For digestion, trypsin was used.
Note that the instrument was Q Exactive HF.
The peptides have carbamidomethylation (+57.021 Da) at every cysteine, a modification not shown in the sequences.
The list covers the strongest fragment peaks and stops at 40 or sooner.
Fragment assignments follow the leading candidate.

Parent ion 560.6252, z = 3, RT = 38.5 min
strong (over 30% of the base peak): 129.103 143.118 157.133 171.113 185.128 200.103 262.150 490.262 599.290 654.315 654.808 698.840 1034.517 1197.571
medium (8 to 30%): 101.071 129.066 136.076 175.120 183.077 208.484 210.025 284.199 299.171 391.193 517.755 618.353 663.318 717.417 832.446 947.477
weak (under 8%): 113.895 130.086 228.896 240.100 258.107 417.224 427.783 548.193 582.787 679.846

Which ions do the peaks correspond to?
{"y1": 175.120, "y2": 262.150, "y3": 391.193, "y4": 490.262, "y5": 618.353, "y6": 717.417, "y7": 832.446, "y8": 947.477, "y9": 1034.517, "y9++": 517.755, "y10": 1197.571, "y10++": 599.290, "y11++": 663.318, "y12++": 698.840, "b2": 185.128, "b3": 284.199, "y11-H2O++": 654.315, "y11-NH3++": 654.808, "a2": 157.133, "int. AV-CO": 143.118, "int. AV": 171.113, "int. AQ": 200.103, "int. VAQ": 299.171, "immonium Q": 101.071, "immonium Y": 136.076}

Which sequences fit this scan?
{"IAVAQYSDDVKVESR": "very high"}

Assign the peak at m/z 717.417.
m/z 717.417 is labelled y6, which refers to the last 6 residues (VKVESR), charge 1+.

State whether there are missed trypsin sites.
Yes: after K11 (1 in all).